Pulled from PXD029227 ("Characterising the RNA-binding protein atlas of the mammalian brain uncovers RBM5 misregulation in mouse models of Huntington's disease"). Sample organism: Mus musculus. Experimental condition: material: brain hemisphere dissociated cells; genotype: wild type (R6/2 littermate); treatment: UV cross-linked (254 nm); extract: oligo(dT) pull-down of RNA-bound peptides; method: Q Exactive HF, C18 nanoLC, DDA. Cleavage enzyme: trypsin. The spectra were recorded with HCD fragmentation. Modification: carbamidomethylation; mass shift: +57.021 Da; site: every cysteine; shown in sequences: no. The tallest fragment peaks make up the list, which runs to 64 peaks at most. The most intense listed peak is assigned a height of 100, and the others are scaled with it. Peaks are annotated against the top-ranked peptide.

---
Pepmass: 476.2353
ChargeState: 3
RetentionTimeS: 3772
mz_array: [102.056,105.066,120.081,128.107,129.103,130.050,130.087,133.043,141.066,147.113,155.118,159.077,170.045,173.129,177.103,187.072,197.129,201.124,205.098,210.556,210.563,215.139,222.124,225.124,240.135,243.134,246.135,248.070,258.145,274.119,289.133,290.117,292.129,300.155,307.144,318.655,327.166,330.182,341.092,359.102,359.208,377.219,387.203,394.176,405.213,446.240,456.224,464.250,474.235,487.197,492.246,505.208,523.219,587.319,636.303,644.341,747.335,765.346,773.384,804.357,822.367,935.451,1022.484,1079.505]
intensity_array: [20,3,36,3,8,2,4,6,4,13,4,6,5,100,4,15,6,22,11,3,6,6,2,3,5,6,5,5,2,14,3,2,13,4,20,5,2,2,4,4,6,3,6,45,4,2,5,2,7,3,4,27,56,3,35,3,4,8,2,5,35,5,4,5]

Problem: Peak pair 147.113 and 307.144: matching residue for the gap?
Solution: Observed 160.031, residue mass 160.031, matched to cysteine (C) with carbamidomethylation.

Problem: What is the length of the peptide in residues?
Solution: Its length is 13 residues.

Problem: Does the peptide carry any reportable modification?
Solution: No, none to report.

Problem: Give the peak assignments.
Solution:
m/z 147.113: y1 +K
m/z 307.144: y2 +C
m/z 394.176: y3 +S
m/z 523.219: y4 +E
m/z 636.303: y5 +I
m/z 318.655: y5^2+
m/z 765.346: y6 +E
m/z 822.367: y7 +G
m/z 935.451: y8 +I
m/z 1022.484: y9 +S
m/z 1079.505: y10 +G
m/z 201.124: b2 +SL
m/z 405.213: b4 +FG
m/z 492.246: b5 +S
m/z 129.103: y1-H2O
m/z 130.087: y1-NH3
m/z 289.133: y2-H2O
m/z 290.117: y2-NH3
m/z 505.208: y4-H2O
m/z 747.335: y6-H2O
m/z 804.357: y7-H2O
m/z 330.182: b3-H2O
m/z 387.203: b4-H2O
m/z 474.235: b5-H2O
m/z 587.319: b6-H2O
m/z 644.341: b7-H2O
m/z 773.384: b8-H2O
m/z 173.129: a2
m/z 377.219: a4
m/z 464.250: a5
m/z 159.077: int GE-CO
m/z 177.103: int FG-CO
m/z 187.072: int GE
m/z 205.098: int FG
m/z 215.139: int EI-CO
m/z 225.124: int EI-H2O
m/z 240.135: int GSI-H2O
m/z 243.134: int EI
m/z 248.070: int SC
m/z 258.145: int GSI
m/z 274.119: int FGS-H2O
m/z 292.129: int FGS
m/z 300.155: int IGE
m/z 102.056: imm(E)
m/z 120.081: imm(F)
m/z 133.043: imm(C(cam))

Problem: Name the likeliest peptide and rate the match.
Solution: SLFGSIGEIESCK (99%)

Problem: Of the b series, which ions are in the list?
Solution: b2, b4 and b5.

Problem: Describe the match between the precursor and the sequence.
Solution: The computed m/z is 476.2343; the error is therefore +2.2 ppm.

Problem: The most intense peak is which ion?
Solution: The ion observed at m/z 173.129 is a2. It represents the first 2 residues (SL), charge 1+, minus CO.